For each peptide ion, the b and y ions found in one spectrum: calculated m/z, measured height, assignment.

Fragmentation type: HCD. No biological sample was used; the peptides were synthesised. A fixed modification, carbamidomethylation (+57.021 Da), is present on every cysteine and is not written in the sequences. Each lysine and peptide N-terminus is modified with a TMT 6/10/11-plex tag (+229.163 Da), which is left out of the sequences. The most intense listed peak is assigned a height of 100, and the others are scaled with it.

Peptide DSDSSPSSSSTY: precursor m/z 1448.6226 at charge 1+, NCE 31
345.197	23 = b(1)
432.229	11 = b(2)
547.256	100 = b(3)
634.288	35 = b(4)
721.320	89 = b(5)
728.310	27 = y(7)
815.342	4 = y(8)
818.373	5 = b(6)
905.405	30 = b(7)
992.437	28 = b(8)
1079.469	26 = b(9)
1104.433	3 = y(11)
1166.501	27 = b(10)
1267.549	23 = b(11)

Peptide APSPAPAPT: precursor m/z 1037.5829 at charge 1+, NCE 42
217.118	98 = y(2)
288.155	8 = y(3)
301.207	100 = b(1)
385.208	11 = y(4)
398.260	18 = b(2)
456.245	3 = y(5)
485.292	48 = b(3)
553.298	2 = y(6)
582.345	3 = b(4)
653.382	21 = b(5)
750.435	2 = b(6)
821.472	1 = b(7)

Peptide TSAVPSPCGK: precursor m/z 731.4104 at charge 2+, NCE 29
331.218	6 = b(1)
376.276	2 = y(1)
418.250	6 = b(2)
433.297	2 = y(2)
437.736	2 = y(6)++
489.287	22 = b(3)
588.355	77 = b(4)
690.381	11 = y(4)
772.440	7 = b(6)
874.465	100 = y(6)
973.534	8 = y(7)
1044.571	5 = y(8)
1131.603	8 = y(9)